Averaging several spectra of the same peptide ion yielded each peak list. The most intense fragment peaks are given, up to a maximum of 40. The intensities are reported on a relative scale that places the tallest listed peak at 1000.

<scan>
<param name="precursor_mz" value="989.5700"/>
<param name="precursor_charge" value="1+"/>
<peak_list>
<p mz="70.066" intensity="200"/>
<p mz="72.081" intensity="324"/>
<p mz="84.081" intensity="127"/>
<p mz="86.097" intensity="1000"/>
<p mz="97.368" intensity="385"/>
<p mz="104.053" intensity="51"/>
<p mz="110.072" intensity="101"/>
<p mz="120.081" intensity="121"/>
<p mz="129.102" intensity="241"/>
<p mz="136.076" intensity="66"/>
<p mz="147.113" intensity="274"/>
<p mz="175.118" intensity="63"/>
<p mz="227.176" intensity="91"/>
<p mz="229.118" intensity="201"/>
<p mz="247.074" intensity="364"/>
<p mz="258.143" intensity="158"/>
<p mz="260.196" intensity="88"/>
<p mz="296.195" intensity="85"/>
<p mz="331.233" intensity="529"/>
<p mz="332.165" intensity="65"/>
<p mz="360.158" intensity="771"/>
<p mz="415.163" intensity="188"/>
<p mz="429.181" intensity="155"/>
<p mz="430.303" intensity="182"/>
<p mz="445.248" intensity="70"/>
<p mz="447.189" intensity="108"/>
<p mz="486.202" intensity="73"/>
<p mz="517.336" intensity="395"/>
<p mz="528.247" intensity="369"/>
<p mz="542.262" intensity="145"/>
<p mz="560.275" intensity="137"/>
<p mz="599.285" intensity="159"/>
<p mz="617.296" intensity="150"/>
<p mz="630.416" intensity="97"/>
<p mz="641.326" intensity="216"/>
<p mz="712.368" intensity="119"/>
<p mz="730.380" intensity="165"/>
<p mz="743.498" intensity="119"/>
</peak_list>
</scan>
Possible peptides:
- MDIISVALK (prob. 99%)
Bond coverage: 7 of 8
Source protein: Oxygen-insensitive NAD(P)H nitroreductase (nfsB, P38489)
Protein positions: 1-9
Protein's organism: Escherichia coli
Order not fixed by the main ion series: M1-D2
Assigned peaks:
ion	m/z
y1	147.113
y2	260.196
y3	331.233
y4	430.303
y5	517.336
y6	630.416
y7	743.498
b2	247.074
b3	360.158
b5	560.275
b7	730.380
y1-H2O	129.102
b5-H2O	542.262
b6-H2O	641.326
b7-H2O	712.368
a3	332.165
int II	227.176
int DI	229.118
int SVA	258.143
V immonium	72.081
K-NH3 immonium	84.081
L/I immonium	86.097
M immonium	104.053

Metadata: The sample comes from Escherichia coli. Peptide fragmentation: HCD.